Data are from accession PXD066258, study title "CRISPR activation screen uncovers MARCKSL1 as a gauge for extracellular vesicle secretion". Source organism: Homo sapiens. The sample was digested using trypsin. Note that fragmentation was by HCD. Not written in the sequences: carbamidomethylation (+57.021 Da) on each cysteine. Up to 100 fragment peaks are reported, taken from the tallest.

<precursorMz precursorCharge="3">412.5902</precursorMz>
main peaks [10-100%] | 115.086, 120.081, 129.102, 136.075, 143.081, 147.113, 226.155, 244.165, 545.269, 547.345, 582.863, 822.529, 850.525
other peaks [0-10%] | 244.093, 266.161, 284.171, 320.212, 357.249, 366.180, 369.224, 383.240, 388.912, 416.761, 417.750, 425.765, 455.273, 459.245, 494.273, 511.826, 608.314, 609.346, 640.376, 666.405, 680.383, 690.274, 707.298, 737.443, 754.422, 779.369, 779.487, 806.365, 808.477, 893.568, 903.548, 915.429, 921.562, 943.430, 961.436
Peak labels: a(2) 115.086; y(1)-18 129.102; b(2) 143.081; y(1) 147.113; y(2)-18 226.155; y(2) 244.165; y(6)^2 320.212; y(3) 357.249; y(11)^3 388.912; internal ALRN 455.273; y(9)^2 511.826; y(10)^2 547.345; y(11)^2 582.863
Peptide call: AAALRNPGKIPK
Match confidence: very strong
Formula: C55H98N18O14
Precursor error: -1.8 ppm
Matched intensity: 43%
Cleavages seen: 7 of 11
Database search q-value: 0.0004
Protein match: N-terminal kinase-like protein (SCYL1, Q96KG9)
Location: 223-234
Species: Homo sapiens